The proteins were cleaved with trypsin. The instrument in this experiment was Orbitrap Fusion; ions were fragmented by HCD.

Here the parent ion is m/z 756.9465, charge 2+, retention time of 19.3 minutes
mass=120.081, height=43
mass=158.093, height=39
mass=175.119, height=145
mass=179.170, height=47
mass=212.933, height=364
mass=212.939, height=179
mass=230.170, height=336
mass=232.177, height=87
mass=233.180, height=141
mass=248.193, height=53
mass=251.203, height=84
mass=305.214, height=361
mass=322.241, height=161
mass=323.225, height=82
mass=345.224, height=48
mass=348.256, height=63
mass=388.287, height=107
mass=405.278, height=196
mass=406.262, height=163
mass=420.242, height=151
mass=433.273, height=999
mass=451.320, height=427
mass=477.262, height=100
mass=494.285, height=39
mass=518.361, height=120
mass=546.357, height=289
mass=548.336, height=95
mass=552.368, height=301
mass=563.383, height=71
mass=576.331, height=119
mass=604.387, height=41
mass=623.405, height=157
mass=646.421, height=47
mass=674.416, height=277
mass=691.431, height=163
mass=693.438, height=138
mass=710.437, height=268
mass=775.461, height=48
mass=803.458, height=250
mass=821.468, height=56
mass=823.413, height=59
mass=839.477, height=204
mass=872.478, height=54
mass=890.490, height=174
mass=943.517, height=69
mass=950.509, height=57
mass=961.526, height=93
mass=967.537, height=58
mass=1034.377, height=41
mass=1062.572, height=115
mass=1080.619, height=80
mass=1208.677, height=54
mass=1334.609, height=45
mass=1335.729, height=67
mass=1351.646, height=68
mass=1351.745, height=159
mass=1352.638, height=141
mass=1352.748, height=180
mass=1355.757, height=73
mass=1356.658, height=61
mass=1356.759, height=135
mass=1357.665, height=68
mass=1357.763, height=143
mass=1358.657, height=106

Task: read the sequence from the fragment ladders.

The precursor appears at m/z 756.9465 with charge 2+; its neutral mass is 1511.878 Da.

The y series is read from the C-terminus and starts from water plus a proton (19.018):
y1 451.320: +432.302 = K(+304.21)
y2 552.368: +101.048 = T
y3 623.405: +71.037 = A
y4 710.437: +87.032 = S
y5 839.477: +129.040 = E
y6 967.537: +128.060 = Q
y7 1080.619: +113.082 = L/I
MH+ minus the last y ion: 432.27 = Q with the terminal +304.21

Series: b; read from: N-terminus; start: a proton (1.007):
b1 433.273: +432.266 = Q with the terminal +304.21
b2 546.357: +113.084 = L/I
b3 674.416: +128.059 = Q
b4 803.458: +129.042 = E
b5 890.490: +87.032 = S
b6 961.526: +71.036 = A
b7 1062.572: +101.046 = T
Mass difference, last b ion to MH+ minus H2O: 432.30 = K(+304.21)

So the match is [+304.2071]-QLQESATK[+304.2071], and its mass works out to 1511.880 Da. The masses do not tell L from I, so that choice is not read from the ladders.

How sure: 99%
Fragment annotation:
451.320	y1
552.368	y2
623.405	y3
710.437	y4
839.477	y5
420.242	y5 2+
967.537	y6
1080.619	y7
433.273	b1
546.357	b2
674.416	b3
803.458	b4
890.490	b5
961.526	b6
1062.572	b7
821.468	y5-H2O
950.509	y6-NH3
872.478	b5-H2O
943.517	b6-H2O
405.278	a1
518.361	a2
646.421	a3
775.461	a4
305.214	tag ion